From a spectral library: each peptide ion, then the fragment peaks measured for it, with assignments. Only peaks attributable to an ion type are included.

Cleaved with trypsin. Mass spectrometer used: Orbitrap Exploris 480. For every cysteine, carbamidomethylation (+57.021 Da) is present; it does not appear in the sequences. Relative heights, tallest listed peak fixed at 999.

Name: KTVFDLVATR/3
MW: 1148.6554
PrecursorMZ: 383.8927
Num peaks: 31
120.081 465 F immonium
143.118 22 int. VA-28
145.097 19 int. AT-28
171.113 22 int. VA
173.092 20 int. AT
173.128 29 int. TV-28
175.119 219 y1
183.113 18 int. TV-18
201.123 53 int. TV
223.640 20 y4^2
259.141 75 y2-17
263.103 26 int. FD
276.167 124 y2
311.209 24 b3-18
329.218 66 b3
330.178 65 y3-17
347.204 999 y3
362.171 41 int. VFD
376.187 36 int. FDL
429.246 19 y4-17
446.272 511 y4
463.219 30 int. TVFD
476.288 83 b4
559.355 60 y5
563.321 19 a5
573.302 85 b5-18
591.313 420 b5
674.384 30 y6
676.402 74 a6
686.384 79 b6-18
704.396 232 b6
ID confidence: 99%